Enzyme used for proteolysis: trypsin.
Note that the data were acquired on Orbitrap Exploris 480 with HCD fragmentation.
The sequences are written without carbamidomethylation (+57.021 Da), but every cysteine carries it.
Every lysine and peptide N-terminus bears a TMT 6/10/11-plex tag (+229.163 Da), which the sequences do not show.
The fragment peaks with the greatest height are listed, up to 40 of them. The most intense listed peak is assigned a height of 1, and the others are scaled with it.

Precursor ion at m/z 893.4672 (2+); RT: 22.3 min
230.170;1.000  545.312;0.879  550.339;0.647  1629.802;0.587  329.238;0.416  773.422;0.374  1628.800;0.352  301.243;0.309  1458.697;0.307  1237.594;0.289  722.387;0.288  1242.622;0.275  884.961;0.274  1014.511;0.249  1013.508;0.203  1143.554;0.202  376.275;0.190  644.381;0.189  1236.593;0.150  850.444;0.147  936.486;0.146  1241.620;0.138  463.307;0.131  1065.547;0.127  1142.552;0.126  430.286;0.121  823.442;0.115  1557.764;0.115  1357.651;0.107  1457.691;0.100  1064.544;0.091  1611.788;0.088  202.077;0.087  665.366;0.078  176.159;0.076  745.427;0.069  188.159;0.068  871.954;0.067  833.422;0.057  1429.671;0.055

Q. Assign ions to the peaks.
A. 230.170 is whole tag | 545.312 is b3 | 550.339 is y3 | 329.238 is b1 | 773.422 is b5 | 301.243 is a1 | 722.387 is y5 | 884.961 is prec-NH3++ | 1014.511 is y7 isotope | 1013.508 is y7 | 376.275 is y1 | 644.381 is b4 | 1236.593 is b9 | 850.444 is y6 | 936.486 is b6 | 1241.620 is y9 | 463.307 is y2 | 1142.552 is y8 | 430.286 is b2 | 1457.691 is y11 | 1064.544 is b7 | 665.366 is y4 | 745.427 is a5 | 833.422 is y6-NH3

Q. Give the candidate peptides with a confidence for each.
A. VTDVEYQGDSSK
Match probability: 0.99
Close rivals: none

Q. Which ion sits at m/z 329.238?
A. At m/z 329.238: b1, corresponding to the first residue (V), charge 1+.

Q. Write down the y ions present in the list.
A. y1, y2, y3, y4, y5, y6, y7, y8, y9 and y11.